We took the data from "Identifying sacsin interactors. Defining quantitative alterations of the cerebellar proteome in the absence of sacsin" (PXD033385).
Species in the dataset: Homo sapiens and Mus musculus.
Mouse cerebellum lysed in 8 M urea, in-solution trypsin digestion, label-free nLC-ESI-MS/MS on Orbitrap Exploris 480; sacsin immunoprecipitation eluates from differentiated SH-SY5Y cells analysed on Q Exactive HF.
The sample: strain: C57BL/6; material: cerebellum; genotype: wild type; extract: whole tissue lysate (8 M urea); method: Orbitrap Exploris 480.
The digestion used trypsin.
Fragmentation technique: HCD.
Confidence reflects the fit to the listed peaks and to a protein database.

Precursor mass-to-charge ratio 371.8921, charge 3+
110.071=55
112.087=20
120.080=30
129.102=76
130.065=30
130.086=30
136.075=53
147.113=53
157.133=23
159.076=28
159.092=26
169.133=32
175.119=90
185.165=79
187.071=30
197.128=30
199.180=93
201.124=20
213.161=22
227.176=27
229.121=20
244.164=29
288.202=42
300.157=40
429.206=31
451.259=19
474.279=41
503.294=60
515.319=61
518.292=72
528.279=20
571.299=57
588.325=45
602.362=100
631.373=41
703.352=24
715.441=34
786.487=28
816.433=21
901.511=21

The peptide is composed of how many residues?
The peptide is 10 residues long.

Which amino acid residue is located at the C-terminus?
Lysine, symbol K.

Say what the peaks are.
147.113 = y1 +K; 503.294 = y4 +ARE; 602.362 = y5 +V; 715.441 = y6 +L; 786.487 = y7 +A; 901.511 = y8 +D; 451.259 = y8++; 213.161 = b2 +VL; 129.102 = y1-H2O; 130.086 = y1-NH3; 185.165 = a2; 300.157 = internal LDA; 112.087 = imm(R-NH3)

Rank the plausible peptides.
VLDALVAREK (99%)

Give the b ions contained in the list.
b2.

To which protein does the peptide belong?
Trafficking protein particle complex subunit 5 (TRAPPC5, Q8IUR0, Homo sapiens), residues 65 to 74; number of other genes with the same peptide: 1.